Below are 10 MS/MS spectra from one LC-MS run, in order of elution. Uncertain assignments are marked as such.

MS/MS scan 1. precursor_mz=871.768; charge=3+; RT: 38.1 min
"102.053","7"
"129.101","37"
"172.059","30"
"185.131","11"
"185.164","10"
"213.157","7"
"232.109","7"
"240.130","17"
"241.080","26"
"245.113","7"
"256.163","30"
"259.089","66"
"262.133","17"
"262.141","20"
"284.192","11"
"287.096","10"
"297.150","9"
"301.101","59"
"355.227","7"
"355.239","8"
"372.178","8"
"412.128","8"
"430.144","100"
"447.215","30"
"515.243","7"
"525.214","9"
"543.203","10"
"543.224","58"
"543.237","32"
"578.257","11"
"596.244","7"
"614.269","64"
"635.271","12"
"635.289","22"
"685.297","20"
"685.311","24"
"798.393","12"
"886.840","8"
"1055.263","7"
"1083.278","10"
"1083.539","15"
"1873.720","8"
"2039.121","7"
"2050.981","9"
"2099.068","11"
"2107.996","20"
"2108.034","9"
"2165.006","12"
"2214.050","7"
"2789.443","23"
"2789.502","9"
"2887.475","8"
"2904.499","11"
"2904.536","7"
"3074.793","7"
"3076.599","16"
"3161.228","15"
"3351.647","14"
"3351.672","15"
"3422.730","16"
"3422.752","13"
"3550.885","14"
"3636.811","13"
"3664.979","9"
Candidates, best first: unknown

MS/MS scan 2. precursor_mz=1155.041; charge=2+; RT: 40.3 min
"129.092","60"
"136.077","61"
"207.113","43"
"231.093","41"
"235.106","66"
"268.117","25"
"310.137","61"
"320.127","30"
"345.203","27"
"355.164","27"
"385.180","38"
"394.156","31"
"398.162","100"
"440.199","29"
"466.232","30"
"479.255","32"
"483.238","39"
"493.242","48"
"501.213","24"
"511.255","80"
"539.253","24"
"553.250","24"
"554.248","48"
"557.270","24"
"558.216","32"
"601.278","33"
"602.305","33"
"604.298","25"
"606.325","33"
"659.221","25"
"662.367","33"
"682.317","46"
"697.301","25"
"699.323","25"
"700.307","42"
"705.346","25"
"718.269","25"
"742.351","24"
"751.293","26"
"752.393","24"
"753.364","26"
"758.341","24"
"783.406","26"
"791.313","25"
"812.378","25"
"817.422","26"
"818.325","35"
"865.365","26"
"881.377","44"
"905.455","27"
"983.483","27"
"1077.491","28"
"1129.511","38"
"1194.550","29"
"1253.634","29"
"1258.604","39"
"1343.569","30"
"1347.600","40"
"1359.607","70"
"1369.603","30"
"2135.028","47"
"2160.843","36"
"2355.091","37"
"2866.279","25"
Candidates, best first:
1) SFYLLYYTEFTPTEKDEY 0.90
PTMs: none
Formula: C111H149N19O35
Protein match: Beta-2-microglobulin (B2M, P61769)
Residues: 81-98
Assignments: {"y4": 554.248, "y7 +PTE": 881.377, "y9 +FT": 1129.511, "y11 +TE": 1359.607, "b2 +SF": 235.106, "b3 +Y": 398.162, "b4 +L": 511.255, "b4-H2O": 493.242, "b5-H2O": 606.325, "a2": 207.113, "int. YTE": 394.156, "int. PTEKDE": 700.307, "immonium Y": 136.077}

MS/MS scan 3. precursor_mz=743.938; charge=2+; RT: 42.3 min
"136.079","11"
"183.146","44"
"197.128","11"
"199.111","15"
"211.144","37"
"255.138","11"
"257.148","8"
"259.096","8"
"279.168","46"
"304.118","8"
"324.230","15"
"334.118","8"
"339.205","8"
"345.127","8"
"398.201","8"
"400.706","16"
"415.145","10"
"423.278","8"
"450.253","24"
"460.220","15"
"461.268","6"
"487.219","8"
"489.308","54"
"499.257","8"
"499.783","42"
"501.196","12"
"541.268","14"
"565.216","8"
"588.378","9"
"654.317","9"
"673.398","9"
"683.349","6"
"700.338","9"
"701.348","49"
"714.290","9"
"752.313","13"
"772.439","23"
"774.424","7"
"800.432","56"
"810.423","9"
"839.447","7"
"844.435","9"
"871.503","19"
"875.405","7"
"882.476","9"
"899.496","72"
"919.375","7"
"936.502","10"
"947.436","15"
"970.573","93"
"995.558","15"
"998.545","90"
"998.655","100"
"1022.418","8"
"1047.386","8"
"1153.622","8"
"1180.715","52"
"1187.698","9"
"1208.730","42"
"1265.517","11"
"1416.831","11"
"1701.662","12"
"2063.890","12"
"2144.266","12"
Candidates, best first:
1) RSTDVAAVVVPILF 0.90
PTMs: none
Formula: C69H115N17O19
Protein match: Sortilin-related receptor (SORL1, Q92673)
Residues: 2132-2145
Assignments: {"y2 +LF": 279.168, "y4 +PI": 489.308, "y5 +V": 588.378, "b4": 460.220, "b7 +VAA": 701.348, "b8 +V": 800.432, "b8++": 400.706, "b9 +V": 899.496, "b9++": 450.253, "b10 +V": 998.545, "b10++": 499.783, "b12 +PI": 1208.730, "b5-H2O": 541.268, "b7-H2O": 683.349, "b9-NH3": 882.476, "a8": 772.439, "a9": 871.503, "a10": 970.573, "a12": 1180.715, "int. PI-CO": 183.146, "int. VP": 197.128, "int. PI": 211.144, "int. STD": 304.118, "int. PIL": 324.230}

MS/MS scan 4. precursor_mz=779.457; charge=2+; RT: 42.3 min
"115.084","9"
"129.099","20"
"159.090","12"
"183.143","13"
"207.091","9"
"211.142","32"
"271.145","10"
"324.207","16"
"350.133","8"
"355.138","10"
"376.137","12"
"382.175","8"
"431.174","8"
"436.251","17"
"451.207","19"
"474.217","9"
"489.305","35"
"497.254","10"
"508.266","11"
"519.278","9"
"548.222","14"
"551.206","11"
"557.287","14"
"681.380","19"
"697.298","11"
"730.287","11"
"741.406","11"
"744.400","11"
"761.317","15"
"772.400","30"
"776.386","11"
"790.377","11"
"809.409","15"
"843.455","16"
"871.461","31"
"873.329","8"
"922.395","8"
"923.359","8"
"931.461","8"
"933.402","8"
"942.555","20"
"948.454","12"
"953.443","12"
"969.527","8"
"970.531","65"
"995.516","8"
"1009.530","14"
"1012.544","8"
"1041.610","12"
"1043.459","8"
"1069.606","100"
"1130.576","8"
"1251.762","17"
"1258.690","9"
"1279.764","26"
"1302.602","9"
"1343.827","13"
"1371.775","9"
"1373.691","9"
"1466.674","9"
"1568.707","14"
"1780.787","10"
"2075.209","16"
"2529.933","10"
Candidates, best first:
1) ARSTDVAAVVVPILF 0.90
PTMs: none
Formula: C72H120N18O20
Protein match: Sortilin-related receptor (SORL1, Q92673)
Residues: 2131-2145
Assignments: {"y4": 489.305, "b8": 772.400, "b9 +V": 871.461, "b9++": 436.251, "b10 +V": 970.531, "b11 +V": 1069.606, "b13 +PI": 1279.764, "a8": 744.400, "a10": 942.555, "a11": 1041.610, "a13": 1251.762}

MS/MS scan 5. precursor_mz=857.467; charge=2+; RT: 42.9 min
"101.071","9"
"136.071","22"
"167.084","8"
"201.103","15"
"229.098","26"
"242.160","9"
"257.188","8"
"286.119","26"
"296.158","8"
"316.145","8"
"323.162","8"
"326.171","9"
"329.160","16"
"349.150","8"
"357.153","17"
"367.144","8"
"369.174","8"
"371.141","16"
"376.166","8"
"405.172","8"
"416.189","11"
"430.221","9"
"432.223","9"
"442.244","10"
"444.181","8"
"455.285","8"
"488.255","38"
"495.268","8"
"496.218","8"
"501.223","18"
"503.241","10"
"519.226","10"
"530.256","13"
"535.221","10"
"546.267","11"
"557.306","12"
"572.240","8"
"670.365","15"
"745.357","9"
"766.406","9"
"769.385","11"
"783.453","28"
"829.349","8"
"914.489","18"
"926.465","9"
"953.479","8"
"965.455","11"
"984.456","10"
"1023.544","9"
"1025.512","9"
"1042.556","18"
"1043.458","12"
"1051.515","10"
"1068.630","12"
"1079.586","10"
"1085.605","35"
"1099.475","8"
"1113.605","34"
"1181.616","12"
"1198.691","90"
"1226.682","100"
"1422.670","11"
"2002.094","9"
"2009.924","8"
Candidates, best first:
1) RMATPLLMQALPMGAL 0.90
PTMs: none
Formula: C75H132N20O19S3
Protein match: HLA class II histocompatibility antigen gamma chain (CD74, P04233)
Residues: 108-123
Assignments: {"y5": 488.255, "b5": 557.306, "b6 +L": 670.365, "b7 +L": 783.453, "b8 +M": 914.489, "b9 +Q": 1042.556, "b10 +A": 1113.605, "b11 +L": 1226.682, "b7-NH3": 766.406, "b9-NH3": 1025.512, "a10": 1085.605, "a11": 1198.691, "int. PMG": 286.119, "immonium Q": 101.071}

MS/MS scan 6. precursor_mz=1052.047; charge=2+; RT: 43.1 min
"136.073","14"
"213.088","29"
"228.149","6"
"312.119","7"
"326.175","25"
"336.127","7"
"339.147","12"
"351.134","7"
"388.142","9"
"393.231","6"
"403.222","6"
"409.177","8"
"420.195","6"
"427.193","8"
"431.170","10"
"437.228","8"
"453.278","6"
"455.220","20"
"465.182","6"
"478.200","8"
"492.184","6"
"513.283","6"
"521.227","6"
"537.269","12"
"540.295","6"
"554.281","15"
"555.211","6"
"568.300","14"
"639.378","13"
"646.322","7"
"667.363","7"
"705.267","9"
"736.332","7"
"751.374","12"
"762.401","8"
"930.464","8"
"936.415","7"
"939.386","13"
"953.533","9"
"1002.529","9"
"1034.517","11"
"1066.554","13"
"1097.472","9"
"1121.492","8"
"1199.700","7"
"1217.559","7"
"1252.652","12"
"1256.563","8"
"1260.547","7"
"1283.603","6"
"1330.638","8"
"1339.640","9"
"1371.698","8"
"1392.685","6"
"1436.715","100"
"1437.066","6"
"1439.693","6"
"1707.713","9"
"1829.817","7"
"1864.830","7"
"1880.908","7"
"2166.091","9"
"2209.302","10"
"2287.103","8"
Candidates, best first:
1) VPDLELPSWLTTGNYRIE 0.90
PTMs: none
Formula: C96H147N23O30
Protein match: Ganglioside GM2 activator (GM2A, P17900)
Residues: 154-171
Assignments: {"y6": 751.374, "y9 +LTT": 1066.554, "y10 +W": 1252.652, "y11 +S": 1339.640, "y12 +P": 1436.715, "b5": 554.281, "b6 +L": 667.363, "a6": 639.378, "int. PDL": 326.175, "int. LELP": 453.278, "int. PDLE": 455.220, "int. PDLEL": 568.300, "immonium Y": 136.073}

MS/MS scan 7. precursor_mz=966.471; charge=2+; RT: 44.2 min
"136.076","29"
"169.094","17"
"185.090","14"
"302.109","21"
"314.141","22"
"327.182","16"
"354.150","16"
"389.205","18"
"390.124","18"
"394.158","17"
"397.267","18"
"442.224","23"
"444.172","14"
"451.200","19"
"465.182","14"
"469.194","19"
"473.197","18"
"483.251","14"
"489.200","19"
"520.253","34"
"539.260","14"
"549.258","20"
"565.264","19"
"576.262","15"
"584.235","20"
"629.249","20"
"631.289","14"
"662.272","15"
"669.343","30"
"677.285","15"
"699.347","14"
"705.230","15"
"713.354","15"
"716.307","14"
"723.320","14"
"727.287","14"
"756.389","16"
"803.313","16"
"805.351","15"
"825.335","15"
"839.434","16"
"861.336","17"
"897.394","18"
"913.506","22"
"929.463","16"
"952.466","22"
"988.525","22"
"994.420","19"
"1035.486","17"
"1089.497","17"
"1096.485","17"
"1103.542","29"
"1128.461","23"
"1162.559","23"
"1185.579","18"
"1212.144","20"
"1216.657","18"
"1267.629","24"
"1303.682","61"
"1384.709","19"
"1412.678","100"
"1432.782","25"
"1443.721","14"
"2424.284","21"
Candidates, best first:
1) DPTWESLDARQLPAWF 0.90
PTMs: none
Formula: C90H126N22O26
Protein match: Plasma alpha-L-fucosidase (FUCA2, Q9BTY2)
Residues: 35-50
Assignments: {"y4": 520.253, "y8": 988.525, "y9 +D": 1103.542, "y10 +L": 1216.657, "y11 +S": 1303.682, "b3 +DPT": 314.141, "b5 +WE": 629.249, "b6 +S": 716.307, "b12": 1412.678, "a2": 185.090}

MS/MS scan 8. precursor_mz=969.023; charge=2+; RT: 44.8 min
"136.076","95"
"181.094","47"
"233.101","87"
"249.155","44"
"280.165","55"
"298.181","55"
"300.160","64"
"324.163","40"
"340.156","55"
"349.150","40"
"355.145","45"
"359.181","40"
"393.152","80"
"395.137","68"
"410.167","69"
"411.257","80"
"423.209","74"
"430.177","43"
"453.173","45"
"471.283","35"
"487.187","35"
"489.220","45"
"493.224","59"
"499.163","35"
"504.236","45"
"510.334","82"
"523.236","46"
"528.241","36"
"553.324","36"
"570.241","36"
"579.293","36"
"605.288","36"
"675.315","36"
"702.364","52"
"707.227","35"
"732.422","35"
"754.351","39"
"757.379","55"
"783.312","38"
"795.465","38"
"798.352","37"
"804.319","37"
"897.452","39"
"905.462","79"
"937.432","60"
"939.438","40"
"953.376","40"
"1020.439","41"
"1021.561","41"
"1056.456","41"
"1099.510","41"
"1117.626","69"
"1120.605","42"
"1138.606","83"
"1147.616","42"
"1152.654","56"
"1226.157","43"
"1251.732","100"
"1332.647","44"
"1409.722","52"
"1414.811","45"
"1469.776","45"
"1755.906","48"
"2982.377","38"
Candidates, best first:
1) VPTVLPSTLTELYLYNN 0.90
PTMs: none
Formula: C90H141N19O28
Protein match: Toll-like receptor 7 (TLR7, Q9NYK1)
Residues: 219-235
Assignments: {"y3 +YNN": 410.167, "y4 +L": 523.236, "b3 +VPT": 298.181, "b5 +VL": 510.334, "b8 +PST": 795.465, "b11 +LTE": 1138.606, "b12 +L": 1251.732, "b13 +Y": 1414.811, "y3-NH3": 393.152, "y12-H2O": 1409.722, "b3-H2O": 280.165, "b11-H2O": 1120.605, "int. PTVL": 411.257, "immonium Y": 136.076}

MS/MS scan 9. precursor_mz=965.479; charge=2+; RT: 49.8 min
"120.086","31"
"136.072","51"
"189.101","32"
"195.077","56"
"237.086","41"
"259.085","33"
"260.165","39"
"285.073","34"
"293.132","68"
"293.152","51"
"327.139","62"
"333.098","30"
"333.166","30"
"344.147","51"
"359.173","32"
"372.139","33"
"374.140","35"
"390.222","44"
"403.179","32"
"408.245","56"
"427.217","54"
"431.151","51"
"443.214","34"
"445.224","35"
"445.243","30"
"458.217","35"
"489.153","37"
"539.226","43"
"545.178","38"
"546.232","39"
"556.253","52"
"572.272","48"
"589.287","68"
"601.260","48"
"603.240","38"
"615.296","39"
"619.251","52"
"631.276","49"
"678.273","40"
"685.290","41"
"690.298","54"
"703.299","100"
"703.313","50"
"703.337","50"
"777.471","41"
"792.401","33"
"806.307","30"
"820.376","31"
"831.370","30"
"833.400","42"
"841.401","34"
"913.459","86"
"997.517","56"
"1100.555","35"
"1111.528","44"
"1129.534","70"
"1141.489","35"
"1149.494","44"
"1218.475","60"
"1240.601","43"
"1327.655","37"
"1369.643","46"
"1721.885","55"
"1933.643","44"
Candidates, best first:
1) NPDFTQPISEVVDEVIQ 0.90
PTMs: none
Formula: C85H132N20O31
Protein match: Actin-related protein 3 (ACTR3, P61158)
Residues: 289-305
Assignments: {"y2 +IQ": 260.165, "b3 +NPD": 327.139, "b6 +FTQ": 703.299, "b8 +PI": 913.459, "b10 +SE": 1129.534, "b12 +VV": 1327.655, "b2-NH3": 195.077, "b6-H2O": 685.290, "b10-H2O": 1111.528}

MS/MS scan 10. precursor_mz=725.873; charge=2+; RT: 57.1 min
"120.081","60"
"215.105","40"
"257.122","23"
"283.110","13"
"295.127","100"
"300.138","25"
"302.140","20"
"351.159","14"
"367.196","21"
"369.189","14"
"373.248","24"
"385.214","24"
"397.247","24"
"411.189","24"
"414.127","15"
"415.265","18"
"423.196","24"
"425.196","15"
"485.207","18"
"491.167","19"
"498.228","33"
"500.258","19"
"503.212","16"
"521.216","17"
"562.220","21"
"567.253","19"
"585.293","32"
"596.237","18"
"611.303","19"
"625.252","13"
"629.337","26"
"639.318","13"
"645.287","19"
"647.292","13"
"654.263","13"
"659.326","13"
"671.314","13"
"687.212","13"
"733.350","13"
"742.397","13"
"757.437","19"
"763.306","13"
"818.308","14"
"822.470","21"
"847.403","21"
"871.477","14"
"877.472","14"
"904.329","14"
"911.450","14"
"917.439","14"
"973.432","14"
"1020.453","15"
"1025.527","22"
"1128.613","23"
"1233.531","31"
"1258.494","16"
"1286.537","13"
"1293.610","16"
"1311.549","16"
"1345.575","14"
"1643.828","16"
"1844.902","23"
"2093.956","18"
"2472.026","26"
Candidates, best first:
1) DVSILTIEDGIFE 0.90
PTMs: none
Formula: C65H103N13O24
Assignments: {"y2 +FE": 295.127, "b2 +DV": 215.105, "b3 +S": 302.140, "b6 +ILT": 629.337, "b8 +IE": 871.477, "b10-H2O": 1025.527, "immonium F": 120.081}

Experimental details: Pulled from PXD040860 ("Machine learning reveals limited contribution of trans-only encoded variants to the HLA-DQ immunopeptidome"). Sample from Homo sapiens. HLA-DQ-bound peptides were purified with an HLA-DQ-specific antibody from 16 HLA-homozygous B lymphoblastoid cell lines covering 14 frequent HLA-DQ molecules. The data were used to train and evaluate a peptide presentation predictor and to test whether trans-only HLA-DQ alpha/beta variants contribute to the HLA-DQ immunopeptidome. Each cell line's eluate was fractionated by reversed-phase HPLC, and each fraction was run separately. Sample conditions: run type: fraction series; strain: IHW09093; material: HLA-homozygous B lymphoblastoid cells; medium: RPMI with 15% fetal bovine serum and sodium pyruvate; extract: HLA-DQ-bound peptides (SPVL3 antibody affinity eluate); fraction: RP-HPLC fraction 27. Enzyme field: none; sample not digested. The instrument was TripleTOF 5600.